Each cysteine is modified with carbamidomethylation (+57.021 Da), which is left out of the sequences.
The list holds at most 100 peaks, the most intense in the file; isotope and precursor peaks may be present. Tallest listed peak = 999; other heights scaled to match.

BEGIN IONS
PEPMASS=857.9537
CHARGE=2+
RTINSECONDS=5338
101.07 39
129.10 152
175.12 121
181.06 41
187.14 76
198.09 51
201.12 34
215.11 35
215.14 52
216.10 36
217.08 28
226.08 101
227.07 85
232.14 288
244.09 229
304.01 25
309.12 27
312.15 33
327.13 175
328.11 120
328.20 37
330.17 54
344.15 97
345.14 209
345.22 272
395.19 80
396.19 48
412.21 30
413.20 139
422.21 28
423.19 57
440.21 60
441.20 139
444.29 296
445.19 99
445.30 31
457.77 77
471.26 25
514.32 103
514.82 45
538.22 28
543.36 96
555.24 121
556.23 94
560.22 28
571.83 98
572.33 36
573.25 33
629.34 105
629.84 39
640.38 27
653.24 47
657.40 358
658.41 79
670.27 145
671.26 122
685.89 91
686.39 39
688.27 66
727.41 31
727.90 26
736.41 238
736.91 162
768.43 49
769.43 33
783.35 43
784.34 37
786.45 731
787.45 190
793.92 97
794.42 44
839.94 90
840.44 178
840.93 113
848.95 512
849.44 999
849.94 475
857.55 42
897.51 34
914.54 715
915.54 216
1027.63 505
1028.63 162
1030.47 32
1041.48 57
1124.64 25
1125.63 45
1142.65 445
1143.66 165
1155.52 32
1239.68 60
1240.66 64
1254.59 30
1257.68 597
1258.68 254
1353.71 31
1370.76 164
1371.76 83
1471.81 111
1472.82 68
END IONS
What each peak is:
175.12 y1 +R
232.14 y2 +G
345.22 y3 +L
444.29 y4 +V
543.36 y5 +V
657.40 y6 +N
786.45 y7 +E
914.54 y8 +K
457.77 y8 2+
1027.63 y9 +L
514.32 y9 2+
1142.65 y10 +D
571.83 y10 2+
1257.68 y11 +D
629.34 y11 2+
1370.76 y12 +L
685.89 y12 2+
1471.81 y13 +T
736.41 y13 2+
793.92 y14 2+ +D
244.09 b2 +QD
345.14 b3 +T
573.25 b5 +LD
688.27 b6 +D
215.11 y2-NH3
328.20 y3-NH3
640.38 y6-NH3
768.43 y7-H2O
897.51 y8-NH3
1124.64 y10-H2O
1125.63 y10-NH3
1239.68 y11-H2O
1240.66 y11-NH3
727.41 y13-H2O 2+
727.90 y13-NH3 2+
226.08 b2-H2O
227.07 b2-NH3
327.13 b3-H2O
328.11 b3-NH3
440.21 b4-H2O
441.20 b4-NH3
555.24 b5-H2O
556.23 b5-NH3
670.27 b6-H2O
671.26 b6-NH3
783.35 b7-H2O
784.34 b7-NH3
1041.48 b9-NH3
1155.52 b10-NH3
1254.59 b11-NH3
101.07 a1
216.10 a2
848.95 precursor-H2O 2+
849.44 precursor-NH3 2+
187.14 internal-TL-CO
215.14 internal-TL
217.08 internal-DT
312.15 internal-DTL-H2O
330.17 internal-DTL
344.15 internal-LDD
445.19 internal-DTLD
471.26 internal-KENV
445.30 y4 iso1
514.82 y9 2+ iso1
572.33 y10 2+ iso1
629.84 y11 2+ iso1
658.41 y6 iso1
686.39 y12 2+ iso1
736.91 y13 2+ iso1
787.45 y7 iso1
794.42 y14 2+ iso1
849.94 precursor-NH3 2+ iso1
915.54 y8 iso1
1028.63 y9 iso1
1143.66 y10 iso1
1258.68 y11 iso1
1371.76 y12 iso1
1472.82 y13 iso1
Peptide: QDTLDDLKENVVLGR
Confidence in the match: 0.99
Formula: C72H123N21O27 | Theoretical neutral mass: 1713.8897 Da | Cleavages seen: 14 of 14 | Observed mass: 1713.893 Da | Residues the ladder does not order: none

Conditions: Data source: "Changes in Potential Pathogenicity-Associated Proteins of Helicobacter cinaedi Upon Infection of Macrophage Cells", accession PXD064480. Derived from Helicobacter cinaedi CCUG 18818 = ATCC BAA-847. Enzyme used for proteolysis: trypsin. Instrument: Q Exactive HF.